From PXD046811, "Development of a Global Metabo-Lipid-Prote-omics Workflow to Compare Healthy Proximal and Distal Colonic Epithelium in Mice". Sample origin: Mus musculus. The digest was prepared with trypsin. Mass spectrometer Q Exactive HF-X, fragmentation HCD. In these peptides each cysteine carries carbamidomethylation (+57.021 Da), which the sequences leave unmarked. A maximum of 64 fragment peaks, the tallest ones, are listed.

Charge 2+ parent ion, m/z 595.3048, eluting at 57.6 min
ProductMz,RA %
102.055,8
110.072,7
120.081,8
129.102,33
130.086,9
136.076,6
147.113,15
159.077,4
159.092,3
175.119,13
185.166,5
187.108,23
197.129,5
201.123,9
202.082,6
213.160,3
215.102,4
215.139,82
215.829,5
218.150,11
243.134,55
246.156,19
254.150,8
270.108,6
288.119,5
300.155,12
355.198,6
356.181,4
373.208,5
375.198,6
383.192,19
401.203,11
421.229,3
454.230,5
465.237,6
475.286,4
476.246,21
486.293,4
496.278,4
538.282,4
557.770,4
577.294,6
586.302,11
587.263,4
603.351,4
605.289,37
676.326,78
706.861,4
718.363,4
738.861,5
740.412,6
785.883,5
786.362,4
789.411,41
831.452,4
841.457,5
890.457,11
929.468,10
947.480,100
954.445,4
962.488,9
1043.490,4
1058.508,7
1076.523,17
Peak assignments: y_1 +K (147.11), y_2 +A (218.15), y_6 (603.35), y_9 +ESQ (947.48), y_10 +E (1076.52), b_2 +LE (243.13), b_5 +ESQ (587.26), y_1-H2O (129.10), y_1-NH3 (130.09), y_2-NH3 (201.12), y_9-H2O (929.47), y_9-H2O^2+ (465.24), y_10-H2O (1058.51), b_9-H2O (954.45), a_2 (215.14), precursor-H2O^2+ (586.30), int. SA (159.08), int. NS (202.08), imm. E (102.06)
Potential peptides:
- LEESQLANSAK | confident, 98%
Modifications: none; Chemical formula: C49H84N14O20; Matched intensity: 46%; Bonds covered: 5 of 10; Organism: Mus musculus; Precursor neutral mass: 1188.595 Da; Order not shown by the fragments: E3-Q5, L6-S9